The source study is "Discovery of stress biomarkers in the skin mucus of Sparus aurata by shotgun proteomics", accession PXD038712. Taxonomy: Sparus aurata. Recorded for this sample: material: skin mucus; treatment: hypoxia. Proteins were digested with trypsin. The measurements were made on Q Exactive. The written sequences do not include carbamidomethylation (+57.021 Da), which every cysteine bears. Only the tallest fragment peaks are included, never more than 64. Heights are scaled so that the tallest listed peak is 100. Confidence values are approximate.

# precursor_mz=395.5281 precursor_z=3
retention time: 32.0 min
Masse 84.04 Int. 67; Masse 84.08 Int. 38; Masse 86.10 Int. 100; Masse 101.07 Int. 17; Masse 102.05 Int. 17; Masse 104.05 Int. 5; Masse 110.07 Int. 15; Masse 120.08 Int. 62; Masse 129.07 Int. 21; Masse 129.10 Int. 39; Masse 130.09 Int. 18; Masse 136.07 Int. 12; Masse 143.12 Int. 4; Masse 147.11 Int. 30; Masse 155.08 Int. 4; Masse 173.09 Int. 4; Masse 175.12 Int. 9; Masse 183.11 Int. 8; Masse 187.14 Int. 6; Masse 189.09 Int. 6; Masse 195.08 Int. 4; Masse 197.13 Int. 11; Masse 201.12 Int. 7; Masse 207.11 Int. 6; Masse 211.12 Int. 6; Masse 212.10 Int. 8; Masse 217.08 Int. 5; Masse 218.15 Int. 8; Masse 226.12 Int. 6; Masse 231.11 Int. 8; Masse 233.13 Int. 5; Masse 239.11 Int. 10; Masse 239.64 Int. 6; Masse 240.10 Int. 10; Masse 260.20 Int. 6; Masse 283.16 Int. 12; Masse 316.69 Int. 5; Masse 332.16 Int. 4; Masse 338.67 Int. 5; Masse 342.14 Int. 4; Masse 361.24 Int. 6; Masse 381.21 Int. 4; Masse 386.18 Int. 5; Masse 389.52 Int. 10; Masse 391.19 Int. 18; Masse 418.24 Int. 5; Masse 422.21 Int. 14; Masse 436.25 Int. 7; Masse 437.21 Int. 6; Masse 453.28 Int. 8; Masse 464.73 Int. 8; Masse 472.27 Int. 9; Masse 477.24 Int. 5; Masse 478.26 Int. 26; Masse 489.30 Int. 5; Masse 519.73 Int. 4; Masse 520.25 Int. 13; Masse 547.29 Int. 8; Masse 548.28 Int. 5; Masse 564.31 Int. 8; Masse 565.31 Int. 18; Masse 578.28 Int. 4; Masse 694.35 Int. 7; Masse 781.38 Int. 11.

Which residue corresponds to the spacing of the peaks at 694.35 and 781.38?
Gap of 87.03 observed, consistent with residue mass 87.03 for serine (S).

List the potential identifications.
QQFSEFRDK, 99%

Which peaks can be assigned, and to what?
y1 147.11, y3 418.24, y4 565.31, y4^2+ 283.16, y5 694.35, y6 781.38, y6^2+ 391.19, y7^2+ 464.73, b8^2+ 519.73, y1-H2O 129.10, y1-NH3 130.09, y4-NH3 548.28, y5-H2O^2+ 338.67, y8-NH3^2+ 520.25, b2-H2O 239.11, b2-NH3 240.10, b3-H2O 386.18, a1 101.07, p-H2O^3+ 389.52, E-H2O immonium 84.04, K-NH3 immonium 84.08, E immonium 102.05, F immonium 120.08